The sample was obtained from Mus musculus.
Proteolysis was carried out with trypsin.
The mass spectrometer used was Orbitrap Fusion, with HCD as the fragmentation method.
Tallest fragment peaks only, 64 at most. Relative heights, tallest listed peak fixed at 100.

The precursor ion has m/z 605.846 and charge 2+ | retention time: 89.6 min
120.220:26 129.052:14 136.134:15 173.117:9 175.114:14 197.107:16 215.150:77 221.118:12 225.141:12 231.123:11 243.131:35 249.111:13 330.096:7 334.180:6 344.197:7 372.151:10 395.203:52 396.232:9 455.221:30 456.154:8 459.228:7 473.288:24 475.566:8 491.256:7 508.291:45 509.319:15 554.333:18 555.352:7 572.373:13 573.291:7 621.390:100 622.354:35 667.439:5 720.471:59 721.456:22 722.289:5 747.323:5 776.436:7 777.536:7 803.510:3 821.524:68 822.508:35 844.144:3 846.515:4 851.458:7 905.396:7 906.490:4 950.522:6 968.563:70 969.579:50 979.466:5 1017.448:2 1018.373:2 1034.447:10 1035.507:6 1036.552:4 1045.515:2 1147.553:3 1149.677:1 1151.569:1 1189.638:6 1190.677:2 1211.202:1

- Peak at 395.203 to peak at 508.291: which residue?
  Gap 113.088: leucine or isoleucine (L/I), residue mass 113.084.

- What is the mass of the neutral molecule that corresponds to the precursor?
  That works out to 1209.677 Da: (m/z − 1.00728) × 2.

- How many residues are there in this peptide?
  Length: 10 residues.

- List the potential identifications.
  ELFTVLLGYR
Assignment confidence: 99%

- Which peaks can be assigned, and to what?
  175.114,y1
395.203,y3
508.291,y4
621.390,y5
968.563,y8
243.131,b2
491.256,b4
1036.552,b9
950.522,y8-18
334.180,int(LGY)
969.579,y8 isotope

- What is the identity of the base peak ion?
  The ion observed at m/z 621.390 is y5. It represents the last 5 residues (LLGYR), charge 1+.

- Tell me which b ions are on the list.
  b2, b4 and b9.

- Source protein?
  Mcf.2 transforming sequence (Mcf2, Q8BLE2), residues 615 to 624.